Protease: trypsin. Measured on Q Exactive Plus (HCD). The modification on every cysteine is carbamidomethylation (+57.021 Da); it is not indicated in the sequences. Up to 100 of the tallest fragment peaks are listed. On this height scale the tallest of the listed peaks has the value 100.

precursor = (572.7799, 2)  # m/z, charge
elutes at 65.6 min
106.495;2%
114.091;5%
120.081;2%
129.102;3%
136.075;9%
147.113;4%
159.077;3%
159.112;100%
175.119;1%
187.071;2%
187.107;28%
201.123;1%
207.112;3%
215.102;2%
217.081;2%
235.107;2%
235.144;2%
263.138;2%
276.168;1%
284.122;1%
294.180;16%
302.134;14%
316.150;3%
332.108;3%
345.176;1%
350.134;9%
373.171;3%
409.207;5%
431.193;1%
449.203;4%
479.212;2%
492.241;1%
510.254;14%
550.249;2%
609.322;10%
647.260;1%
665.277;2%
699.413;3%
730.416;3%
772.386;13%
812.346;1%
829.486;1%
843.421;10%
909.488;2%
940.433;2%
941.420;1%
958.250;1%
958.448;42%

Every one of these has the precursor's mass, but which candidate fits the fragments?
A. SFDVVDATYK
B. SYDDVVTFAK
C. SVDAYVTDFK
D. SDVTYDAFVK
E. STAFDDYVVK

Candidate C. The b and y ions that match come to 4 for A, 1 for B, 11 for C, 3 for D and 1 for E.

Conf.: very strong, 99%
Annotated peaks: 120.08 -> imm(F), 129.10 -> y1-H2O, 136.08 -> imm(Y), 147.11 -> y1, 159.08 -> internal DA-CO, 159.11 -> a2, 187.07 -> internal DA, 187.11 -> b2, 201.12 -> internal VT, 207.11 -> internal AY-CO, 215.10 -> internal VD, 217.08 -> internal TD, 235.11 -> internal AY, 235.14 -> internal YV-CO, 263.14 -> internal YV, 276.17 -> y2-H2O, 284.12 -> b3-H2O, 294.18 -> y2, 302.13 -> b3, 316.15 -> internal VTD, 345.18 -> a4, 350.13 -> internal DAY, 373.17 -> b4, 409.21 -> y3, 449.20 -> internal VDAY, 479.21 -> internal YVTD, 492.24 -> y4-H2O, 510.25 -> y4, 609.32 -> y5, 772.39 -> y6, 843.42 -> y7, 940.43 -> y8-H2O, 941.42 -> y8-NH3, 958.45 -> y8